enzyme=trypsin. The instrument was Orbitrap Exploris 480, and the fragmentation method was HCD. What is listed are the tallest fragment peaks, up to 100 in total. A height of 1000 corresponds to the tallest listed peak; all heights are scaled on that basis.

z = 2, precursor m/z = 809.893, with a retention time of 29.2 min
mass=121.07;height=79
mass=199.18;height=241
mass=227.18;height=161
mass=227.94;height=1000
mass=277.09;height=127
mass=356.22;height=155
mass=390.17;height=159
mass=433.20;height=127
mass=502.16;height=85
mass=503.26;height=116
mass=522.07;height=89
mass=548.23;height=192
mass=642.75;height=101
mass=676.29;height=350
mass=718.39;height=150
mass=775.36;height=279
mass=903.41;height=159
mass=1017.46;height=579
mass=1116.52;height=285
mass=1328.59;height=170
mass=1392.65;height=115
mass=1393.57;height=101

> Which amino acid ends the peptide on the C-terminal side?
R = arginine.

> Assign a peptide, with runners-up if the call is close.
ILEM(ox)VNQVQDEER [99%]

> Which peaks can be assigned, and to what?
y3 433.20, y4 548.23, y5 676.29, y6 775.36, y7 903.41, y8 1017.46, y9 1116.52, b2 227.18, b3 356.22, b4 503.26, a2 199.18, int LEM(ox) 390.17

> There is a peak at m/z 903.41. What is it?
You are looking at y7 at m/z 903.41, which corresponds to the last 7 residues (QVQDEER), charge 1+.

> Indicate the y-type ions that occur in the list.
y3, y4, y5, y6, y7, y8 and y9.